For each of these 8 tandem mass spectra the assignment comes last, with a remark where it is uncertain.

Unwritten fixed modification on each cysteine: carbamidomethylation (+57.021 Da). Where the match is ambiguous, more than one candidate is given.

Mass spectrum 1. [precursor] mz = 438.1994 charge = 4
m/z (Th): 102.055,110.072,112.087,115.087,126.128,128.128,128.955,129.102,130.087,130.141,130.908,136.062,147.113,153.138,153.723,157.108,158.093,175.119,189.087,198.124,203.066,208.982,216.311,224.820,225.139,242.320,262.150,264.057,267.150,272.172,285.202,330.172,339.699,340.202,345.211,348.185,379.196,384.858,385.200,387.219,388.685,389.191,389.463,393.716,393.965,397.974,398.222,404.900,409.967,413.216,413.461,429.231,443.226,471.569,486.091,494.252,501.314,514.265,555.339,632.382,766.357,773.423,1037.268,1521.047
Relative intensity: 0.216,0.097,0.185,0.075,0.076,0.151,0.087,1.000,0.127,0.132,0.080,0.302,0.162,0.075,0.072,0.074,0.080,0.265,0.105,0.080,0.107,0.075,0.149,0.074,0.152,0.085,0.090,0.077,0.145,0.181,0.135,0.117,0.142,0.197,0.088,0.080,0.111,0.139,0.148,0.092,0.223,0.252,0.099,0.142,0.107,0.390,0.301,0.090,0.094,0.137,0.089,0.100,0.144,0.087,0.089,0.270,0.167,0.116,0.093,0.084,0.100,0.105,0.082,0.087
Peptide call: not identified

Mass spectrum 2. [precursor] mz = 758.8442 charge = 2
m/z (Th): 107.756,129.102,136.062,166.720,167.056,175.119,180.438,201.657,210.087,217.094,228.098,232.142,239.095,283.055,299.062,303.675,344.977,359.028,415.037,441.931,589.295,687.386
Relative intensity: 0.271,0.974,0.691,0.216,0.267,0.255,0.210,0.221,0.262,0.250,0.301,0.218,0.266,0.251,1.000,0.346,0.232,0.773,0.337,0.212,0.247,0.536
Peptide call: not identified

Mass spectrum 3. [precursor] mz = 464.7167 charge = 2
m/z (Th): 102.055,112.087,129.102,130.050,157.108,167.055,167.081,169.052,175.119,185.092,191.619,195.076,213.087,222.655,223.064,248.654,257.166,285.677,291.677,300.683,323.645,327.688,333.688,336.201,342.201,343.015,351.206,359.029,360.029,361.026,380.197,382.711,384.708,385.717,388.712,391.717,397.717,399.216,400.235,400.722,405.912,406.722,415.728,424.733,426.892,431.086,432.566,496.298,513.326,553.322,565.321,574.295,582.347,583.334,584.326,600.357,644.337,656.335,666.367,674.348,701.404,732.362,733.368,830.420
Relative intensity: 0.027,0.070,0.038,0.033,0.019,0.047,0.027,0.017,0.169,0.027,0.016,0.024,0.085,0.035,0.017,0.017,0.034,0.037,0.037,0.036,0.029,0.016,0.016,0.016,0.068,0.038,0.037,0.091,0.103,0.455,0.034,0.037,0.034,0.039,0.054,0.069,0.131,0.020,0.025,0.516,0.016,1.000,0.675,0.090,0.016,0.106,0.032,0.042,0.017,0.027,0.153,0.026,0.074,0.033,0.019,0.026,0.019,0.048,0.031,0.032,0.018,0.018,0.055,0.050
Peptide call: (+42.01)-STSS(+79.97)LRR
How sure: confident
Mass error: +1.4 ppm
Backbone bonds with an ion: 2 of 6
Peak labels:
175.119 y1
130.050 b1
157.108 y1-H2O
513.326 y4-H3PO4
257.166 y4-H3PO4++
600.357 y5-H3PO4
300.683 y5-H3PO4++
701.404 y6-H3PO4
351.206 y6-H3PO4++
213.087 b2-H2O
656.335 b6-H3PO4
102.055 a1
415.728 parent-H3PO4++
112.087 imm. R-NH3

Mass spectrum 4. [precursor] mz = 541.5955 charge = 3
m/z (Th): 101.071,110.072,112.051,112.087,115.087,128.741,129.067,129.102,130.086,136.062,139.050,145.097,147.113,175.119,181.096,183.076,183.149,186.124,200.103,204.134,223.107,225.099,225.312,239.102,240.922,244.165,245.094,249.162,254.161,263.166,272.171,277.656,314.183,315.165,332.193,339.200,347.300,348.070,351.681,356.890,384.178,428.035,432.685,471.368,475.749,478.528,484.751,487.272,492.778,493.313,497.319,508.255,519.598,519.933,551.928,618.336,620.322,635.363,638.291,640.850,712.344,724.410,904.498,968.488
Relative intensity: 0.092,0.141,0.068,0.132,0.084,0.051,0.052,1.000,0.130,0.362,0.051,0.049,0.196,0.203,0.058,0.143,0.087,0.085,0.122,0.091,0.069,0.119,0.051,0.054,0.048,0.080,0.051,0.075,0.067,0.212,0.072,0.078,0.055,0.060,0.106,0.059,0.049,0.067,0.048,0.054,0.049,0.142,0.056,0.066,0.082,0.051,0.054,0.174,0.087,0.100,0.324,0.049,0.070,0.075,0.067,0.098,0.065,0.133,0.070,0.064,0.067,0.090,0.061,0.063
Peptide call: no confident match

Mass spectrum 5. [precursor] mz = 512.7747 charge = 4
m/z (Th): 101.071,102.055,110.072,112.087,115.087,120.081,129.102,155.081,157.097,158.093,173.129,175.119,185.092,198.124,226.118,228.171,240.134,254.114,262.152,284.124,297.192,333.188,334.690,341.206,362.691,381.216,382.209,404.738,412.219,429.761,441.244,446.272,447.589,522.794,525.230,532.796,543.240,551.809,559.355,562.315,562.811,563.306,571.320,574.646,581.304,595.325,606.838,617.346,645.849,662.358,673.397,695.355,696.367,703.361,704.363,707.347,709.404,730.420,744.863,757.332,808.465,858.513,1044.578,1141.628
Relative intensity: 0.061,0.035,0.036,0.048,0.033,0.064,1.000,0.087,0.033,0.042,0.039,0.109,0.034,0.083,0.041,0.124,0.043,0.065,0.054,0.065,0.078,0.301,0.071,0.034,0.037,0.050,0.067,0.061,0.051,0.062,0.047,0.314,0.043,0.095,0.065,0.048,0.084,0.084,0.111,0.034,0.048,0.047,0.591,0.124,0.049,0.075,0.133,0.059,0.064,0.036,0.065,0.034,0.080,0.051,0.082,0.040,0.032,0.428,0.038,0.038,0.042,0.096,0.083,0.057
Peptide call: unknown

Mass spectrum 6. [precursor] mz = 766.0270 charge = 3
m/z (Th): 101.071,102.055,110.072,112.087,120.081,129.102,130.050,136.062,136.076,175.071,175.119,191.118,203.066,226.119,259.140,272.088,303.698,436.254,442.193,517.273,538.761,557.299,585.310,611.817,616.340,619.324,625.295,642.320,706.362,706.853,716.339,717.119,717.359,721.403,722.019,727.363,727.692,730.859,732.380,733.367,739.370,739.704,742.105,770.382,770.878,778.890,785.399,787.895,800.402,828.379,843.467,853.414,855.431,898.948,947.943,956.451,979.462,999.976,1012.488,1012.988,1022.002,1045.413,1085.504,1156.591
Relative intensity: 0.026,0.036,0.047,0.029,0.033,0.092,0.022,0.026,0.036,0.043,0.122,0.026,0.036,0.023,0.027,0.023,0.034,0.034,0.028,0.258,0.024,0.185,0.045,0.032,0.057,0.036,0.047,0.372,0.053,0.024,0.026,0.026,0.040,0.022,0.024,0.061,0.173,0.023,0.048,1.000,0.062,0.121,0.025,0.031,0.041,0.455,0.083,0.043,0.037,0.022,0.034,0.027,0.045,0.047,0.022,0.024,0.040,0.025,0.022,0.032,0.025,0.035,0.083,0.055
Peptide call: not identified

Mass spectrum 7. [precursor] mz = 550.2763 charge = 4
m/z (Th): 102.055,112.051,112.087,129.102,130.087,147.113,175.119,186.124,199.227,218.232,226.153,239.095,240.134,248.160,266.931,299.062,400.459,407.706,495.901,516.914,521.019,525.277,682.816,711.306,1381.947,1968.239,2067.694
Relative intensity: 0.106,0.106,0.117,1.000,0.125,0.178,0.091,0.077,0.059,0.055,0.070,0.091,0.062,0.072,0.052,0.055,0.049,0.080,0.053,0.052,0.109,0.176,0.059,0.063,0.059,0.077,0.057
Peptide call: none found

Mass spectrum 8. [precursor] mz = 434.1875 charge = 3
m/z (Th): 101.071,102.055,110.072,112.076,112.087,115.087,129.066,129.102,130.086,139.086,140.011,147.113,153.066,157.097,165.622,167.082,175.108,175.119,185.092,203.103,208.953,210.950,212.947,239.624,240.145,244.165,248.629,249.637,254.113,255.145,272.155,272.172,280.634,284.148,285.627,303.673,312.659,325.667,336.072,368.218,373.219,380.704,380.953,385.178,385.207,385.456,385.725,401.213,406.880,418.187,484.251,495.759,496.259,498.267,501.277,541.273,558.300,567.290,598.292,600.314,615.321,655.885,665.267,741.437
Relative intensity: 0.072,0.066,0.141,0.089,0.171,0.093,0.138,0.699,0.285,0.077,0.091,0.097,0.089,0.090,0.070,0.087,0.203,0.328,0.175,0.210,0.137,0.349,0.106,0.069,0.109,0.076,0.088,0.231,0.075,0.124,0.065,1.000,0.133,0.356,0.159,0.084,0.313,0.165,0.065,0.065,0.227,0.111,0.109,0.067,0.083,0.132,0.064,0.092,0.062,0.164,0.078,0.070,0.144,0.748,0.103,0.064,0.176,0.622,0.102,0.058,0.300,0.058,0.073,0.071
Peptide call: RM(+15.99)NS(+79.97)TGGQTPR
How sure: leaning
Other possibilities: RM(+15.99)NST(+79.97)GGQTPR (doubtful)
These differ only in where the modification sits.
Peak labels, taking the likeliest candidate:
175.119 y1
272.172 y2
373.219 y3
501.277 y4
558.300 y5
615.321 y6
418.187 b3
255.145 y2-NH3
484.251 y4-NH3
541.273 y5-NH3
598.292 y6-NH3
240.145 b2-CH4SO
101.071 imm. Q
112.087 imm. R-NH3

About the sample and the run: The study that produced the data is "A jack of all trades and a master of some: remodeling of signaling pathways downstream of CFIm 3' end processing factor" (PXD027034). Species: Homo sapiens. Acquisition instrument: Q Exactive HF.